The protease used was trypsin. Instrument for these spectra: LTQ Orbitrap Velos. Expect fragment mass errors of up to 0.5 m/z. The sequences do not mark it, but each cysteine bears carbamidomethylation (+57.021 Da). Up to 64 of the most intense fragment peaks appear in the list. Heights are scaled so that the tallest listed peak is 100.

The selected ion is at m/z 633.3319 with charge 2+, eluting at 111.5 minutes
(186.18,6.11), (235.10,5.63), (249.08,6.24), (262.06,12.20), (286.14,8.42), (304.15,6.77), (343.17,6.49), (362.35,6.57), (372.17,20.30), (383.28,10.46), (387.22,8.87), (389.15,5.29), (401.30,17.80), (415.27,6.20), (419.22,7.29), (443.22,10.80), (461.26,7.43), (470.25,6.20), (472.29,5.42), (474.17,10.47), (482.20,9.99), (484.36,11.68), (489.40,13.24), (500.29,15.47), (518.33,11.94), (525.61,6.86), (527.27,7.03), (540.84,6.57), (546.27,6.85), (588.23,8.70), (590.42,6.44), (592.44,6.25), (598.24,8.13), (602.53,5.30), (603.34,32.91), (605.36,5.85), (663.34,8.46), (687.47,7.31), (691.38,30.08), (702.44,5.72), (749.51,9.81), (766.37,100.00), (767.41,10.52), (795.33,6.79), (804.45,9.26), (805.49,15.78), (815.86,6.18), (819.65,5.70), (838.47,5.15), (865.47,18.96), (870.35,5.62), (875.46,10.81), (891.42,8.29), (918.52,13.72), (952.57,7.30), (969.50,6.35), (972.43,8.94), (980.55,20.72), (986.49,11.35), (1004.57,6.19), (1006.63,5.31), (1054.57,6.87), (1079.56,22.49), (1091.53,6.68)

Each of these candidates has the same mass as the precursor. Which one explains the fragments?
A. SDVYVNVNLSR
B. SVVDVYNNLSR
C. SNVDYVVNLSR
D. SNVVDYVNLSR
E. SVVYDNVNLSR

B. Matches among the b and y ions: 8 for A, 15 for B, 7 for C, 6 for D and 10 for E.

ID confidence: 99%
Fragment annotation: y2 (262.06) | b3 (286.14) | b4-H2O (383.28) | b4 (401.30) | y4 (489.40) | b5 (500.29) | y5 (603.34) | b6 (663.34) | y6 (766.37) | y6 M+1 (767.41) | y7 (865.47) | b8 (891.42) | y8 (980.55) | b9-H2O (986.49) | b9 (1004.57) | y9 (1079.56) | b10 (1091.53)